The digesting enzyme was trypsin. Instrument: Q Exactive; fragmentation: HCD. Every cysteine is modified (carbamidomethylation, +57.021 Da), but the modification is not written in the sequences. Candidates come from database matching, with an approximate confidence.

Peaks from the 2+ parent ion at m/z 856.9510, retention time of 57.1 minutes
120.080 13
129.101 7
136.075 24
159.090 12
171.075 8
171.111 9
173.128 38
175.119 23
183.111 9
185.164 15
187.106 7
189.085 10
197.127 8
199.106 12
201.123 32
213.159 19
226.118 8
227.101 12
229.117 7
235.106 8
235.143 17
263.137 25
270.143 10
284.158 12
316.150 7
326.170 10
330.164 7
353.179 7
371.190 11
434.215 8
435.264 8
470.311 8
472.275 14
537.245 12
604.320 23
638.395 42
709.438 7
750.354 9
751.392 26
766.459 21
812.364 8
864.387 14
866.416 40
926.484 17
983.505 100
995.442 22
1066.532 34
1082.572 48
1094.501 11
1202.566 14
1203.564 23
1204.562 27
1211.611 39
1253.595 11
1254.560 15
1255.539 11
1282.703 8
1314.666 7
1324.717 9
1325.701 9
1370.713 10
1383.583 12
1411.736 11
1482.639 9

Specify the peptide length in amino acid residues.
The peptide is 17 residues long.

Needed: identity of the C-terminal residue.
Arginine (R).

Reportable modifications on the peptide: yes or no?
No, nothing to report.

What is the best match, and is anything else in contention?
TSLSLEVGCGAPAPVVR - firm

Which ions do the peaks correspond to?
- y10, 983.505
- y11, 1082.572
- y6, 638.395
- y12, 1211.611
- y1, 175.119
- y8, 766.459
- y9, 926.484
- b3-H2O, 284.158
- y14, 1411.736
- b4-H2O, 371.190
- b2, 189.085
- y13, 1324.717
- int. GAP, 226.118
- y4, 470.311
- b2-H2O, 171.075
- y7, 709.438
- int. SLE, 330.164

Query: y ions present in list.
y1, y4, y6, y7, y8, y9, y10, y11, y12, y13 and y14.